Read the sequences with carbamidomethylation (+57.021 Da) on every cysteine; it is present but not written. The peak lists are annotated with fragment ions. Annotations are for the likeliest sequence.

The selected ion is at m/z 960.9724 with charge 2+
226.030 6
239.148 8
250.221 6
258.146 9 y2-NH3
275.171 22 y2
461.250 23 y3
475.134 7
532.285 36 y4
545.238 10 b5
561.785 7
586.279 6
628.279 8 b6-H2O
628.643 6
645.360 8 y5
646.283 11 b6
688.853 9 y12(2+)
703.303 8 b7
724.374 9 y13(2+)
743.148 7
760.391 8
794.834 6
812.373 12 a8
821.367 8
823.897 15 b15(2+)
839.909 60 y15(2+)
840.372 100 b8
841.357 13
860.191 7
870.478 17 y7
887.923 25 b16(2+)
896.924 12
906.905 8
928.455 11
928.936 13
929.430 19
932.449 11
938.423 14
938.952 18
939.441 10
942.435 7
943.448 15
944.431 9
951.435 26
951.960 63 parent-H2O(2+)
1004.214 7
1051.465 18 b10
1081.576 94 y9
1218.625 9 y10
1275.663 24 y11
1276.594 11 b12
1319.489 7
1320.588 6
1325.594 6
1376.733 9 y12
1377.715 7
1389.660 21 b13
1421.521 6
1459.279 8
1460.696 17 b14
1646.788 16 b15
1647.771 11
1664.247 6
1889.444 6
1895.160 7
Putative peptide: LECAATGHPNPQIAWQK
Confidence: high
Mods: only the fixed ones
Elemental formula: C84H129N25O25S
Calculated mass: 1919.9312 Da
Precursor mass error: -0.5 ppm
Intensity explained: 66%
Residues whose order the peaks leave open: L1-E2, C3-A4, P9-N10, P11-Q12

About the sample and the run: Recorded for this sample: run type: standard. Fragmentation used: HCD. Origin: chemical peptide synthesis.